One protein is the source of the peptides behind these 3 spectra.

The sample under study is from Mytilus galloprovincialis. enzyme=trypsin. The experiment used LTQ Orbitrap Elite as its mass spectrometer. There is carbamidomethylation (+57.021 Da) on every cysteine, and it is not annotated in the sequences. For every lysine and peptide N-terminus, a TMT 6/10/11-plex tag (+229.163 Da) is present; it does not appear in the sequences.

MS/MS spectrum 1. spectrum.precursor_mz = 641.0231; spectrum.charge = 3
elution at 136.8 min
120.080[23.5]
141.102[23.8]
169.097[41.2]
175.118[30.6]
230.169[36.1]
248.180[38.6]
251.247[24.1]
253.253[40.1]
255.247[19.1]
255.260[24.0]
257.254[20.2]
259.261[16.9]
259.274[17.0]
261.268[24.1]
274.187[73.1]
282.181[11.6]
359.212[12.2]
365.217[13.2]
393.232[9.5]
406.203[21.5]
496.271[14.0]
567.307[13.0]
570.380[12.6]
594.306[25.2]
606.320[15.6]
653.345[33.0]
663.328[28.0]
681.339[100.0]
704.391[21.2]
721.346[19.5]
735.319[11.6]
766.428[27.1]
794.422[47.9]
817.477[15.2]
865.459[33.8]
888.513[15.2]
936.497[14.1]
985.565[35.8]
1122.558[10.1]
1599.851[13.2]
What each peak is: 681.339 is b5, 274.187 is y2, 794.422 is b6, 169.097 is internal-AP, 230.169 is cleaved tag, 985.565 is y9, 865.459 is b7, 653.345 is a5, 175.118 is y1, 663.328 is b5-18, 766.428 is a6, 594.306 is b4, 141.102 is internal-AP-28, 704.391 is y6, 888.513 is y8, 817.477 is y7, 936.497 is b8, 282.181 is internal-PAL, 393.232 is b1
Hits:
1) YSGGSLAAPALTITDVR	99%

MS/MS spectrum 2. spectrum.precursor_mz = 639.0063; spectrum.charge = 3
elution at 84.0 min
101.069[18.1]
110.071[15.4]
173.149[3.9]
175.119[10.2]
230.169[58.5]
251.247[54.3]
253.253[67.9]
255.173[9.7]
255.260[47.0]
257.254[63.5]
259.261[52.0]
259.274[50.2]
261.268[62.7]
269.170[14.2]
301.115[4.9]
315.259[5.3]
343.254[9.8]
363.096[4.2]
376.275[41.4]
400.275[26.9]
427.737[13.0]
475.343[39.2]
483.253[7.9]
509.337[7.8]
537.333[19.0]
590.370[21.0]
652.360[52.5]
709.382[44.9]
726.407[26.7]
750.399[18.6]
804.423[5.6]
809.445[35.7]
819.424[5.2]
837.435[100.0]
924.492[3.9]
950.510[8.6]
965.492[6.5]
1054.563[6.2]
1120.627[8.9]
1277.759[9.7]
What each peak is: 837.435 is b6, 230.169 is cleaved tag, 652.360 is b4, 709.382 is b5, 376.275 is y1, 475.343 is y2, 809.445 is a6, 400.275 is b2, 590.370 is y3, 537.333 is b3, 750.399 is y4, 101.069 is Q immonium, 110.071 is H immonium, 269.170 is b3(2+), 343.254 is b1, 950.510 is y6, 483.253 is b7(2+), 509.337 is a3, 965.492 is b7, 315.259 is a1, 819.424 is b6-18, 301.115 is internal-DGQ, 363.096 is internal-SCD
Hits:
1) LGHDGQQISCDVK	99%

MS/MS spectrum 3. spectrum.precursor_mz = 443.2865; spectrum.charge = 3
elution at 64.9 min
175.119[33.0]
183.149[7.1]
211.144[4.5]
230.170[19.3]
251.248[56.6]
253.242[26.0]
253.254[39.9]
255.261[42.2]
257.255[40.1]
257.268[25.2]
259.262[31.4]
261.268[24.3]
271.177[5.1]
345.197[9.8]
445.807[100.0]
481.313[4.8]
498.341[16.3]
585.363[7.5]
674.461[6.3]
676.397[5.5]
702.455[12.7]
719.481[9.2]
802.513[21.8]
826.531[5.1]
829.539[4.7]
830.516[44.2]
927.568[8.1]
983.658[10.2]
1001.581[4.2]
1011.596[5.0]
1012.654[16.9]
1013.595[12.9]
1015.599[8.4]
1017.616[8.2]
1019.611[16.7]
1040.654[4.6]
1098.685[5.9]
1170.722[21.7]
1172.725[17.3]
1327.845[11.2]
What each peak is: 830.516 is b3, 175.119 is y1, 802.513 is a3, 230.170 is cleaved tag, 1012.654 is a5, 498.341 is y4, 702.455 is b2, 1327.845 is parent, 983.658 is y6, 345.197 is b1, 927.568 is b4, 674.461 is a2, 271.177 is y2-17, 481.313 is y4-17, 1040.654 is b5
Hits:
1) DKQPIIR	99%

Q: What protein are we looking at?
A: Obscurin-RhoGEF (MGAL_10B050380, A0A8B6D3Z8).